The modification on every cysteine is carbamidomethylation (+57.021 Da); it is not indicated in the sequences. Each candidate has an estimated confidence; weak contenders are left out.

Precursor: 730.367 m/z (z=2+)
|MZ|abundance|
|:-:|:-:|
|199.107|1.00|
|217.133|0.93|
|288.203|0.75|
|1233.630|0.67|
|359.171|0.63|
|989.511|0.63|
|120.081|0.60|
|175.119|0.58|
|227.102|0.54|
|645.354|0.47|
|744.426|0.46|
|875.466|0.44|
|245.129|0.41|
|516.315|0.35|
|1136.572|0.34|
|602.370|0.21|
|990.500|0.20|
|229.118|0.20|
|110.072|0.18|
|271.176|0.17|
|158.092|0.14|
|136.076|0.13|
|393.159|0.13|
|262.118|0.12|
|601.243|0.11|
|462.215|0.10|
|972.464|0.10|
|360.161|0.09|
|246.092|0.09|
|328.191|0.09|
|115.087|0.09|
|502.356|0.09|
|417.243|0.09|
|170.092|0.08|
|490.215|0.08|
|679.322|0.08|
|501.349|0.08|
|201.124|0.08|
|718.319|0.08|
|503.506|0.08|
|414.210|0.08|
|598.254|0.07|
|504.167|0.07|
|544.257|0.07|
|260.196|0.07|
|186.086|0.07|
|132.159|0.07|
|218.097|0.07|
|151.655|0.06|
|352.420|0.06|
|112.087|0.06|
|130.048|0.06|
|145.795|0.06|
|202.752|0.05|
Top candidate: PEPFNMVEVELR
Confidence: 0.99
Modifications: none
Molecular formula: C65H102N16O20S
Monoisotopic mass: 1458.7177 Da
Matched intensity: 81%
Backbone bonds with an ion: 10 of 11
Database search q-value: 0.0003
Precursor neutral mass: 1458.719 Da
Fragment matches: 112.087: immonium R-17 | 120.081: immonium F | 158.092: y1-17 | 175.119: y1 | 199.107: a2 | 201.124: int VE-28 | 217.133: int PF-28 | 218.097: int NM-28 | 227.102: b2 | 229.118: int VE | 245.129: int PF | 246.092: int NM | 262.118: int FN | 271.176: y2-17 | 288.203: y2 | 359.171: int PFN | 360.161: int MVE | 393.159: int FNM | 417.243: y3 | 490.215: int PFNM | 516.315: y4 | 645.354: y5 | 718.319: int PFNMVE | 744.426: y6 | 875.466: y7 | 989.511: y8 | 1136.572: y9 | 1233.630: y10

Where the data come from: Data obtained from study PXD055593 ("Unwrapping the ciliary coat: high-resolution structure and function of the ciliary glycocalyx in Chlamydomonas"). The sample under study is from Chlamydomonas reinhardtii. Conditions of this sample: strain: M32; genotype: wild type; material: isolated cilia. The enzyme used for digestion was trypsin. The fragmentation method was HCD, and the measurements were made on Q Exactive HF.